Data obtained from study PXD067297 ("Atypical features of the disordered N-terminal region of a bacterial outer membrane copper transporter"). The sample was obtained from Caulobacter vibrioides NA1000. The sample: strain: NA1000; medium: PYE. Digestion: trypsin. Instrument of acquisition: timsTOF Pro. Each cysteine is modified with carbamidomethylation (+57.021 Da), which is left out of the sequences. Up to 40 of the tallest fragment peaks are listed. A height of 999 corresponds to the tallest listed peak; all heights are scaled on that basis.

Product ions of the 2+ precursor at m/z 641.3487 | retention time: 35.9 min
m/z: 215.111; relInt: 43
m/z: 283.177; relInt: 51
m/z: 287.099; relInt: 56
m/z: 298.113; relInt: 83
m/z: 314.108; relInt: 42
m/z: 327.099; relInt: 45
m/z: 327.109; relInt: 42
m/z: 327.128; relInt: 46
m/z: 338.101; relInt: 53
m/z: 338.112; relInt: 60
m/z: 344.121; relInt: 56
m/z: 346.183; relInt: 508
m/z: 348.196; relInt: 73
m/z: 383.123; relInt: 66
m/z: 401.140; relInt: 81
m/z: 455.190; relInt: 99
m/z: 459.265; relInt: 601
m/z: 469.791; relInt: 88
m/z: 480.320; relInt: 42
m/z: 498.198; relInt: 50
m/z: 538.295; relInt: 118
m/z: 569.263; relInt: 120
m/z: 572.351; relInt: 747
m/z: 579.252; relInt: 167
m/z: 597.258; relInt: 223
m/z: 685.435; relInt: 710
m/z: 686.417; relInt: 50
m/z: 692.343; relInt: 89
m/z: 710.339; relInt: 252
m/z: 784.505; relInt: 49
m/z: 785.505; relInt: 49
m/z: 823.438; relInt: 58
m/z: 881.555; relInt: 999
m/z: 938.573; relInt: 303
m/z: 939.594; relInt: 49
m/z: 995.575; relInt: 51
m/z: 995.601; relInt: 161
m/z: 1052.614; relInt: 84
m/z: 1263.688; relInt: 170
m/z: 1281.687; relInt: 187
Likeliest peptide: DGGGGGPVLLINGR, firm
Modifications: none
Formula: C54H92N18O18
Calculated mass: 1280.6837 Da
Precursor error: -0.7 ppm
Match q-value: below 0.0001
Source protein: TonB-dependent outer membrane receptor (CCNA_02106, A0A0H3C874)
Organism: Caulobacter vibrioides
Measured neutral mass: 1280.683 Da
Residues whose order the peaks leave open: D1-G3, N12-R14
Peaks accounted for: 346.183: y3 | 459.265: y4 | 572.351: y5 | 685.435: y6 | 784.505: y7 | 881.555: y8 | 938.573: y9 | 469.791: y9^2+ | 995.601: y10 | 1052.614: y11 | 287.099: b4 | 344.121: b5 | 401.140: b6 | 498.198: b7 | 597.258: b8 | 710.339: b9 | 823.438: b10 | 215.111: y2-NH3 | 579.252: b8-H2O | 692.343: b9-H2O | 569.263: a8 | 1281.687: parent | 785.505: y7 iso1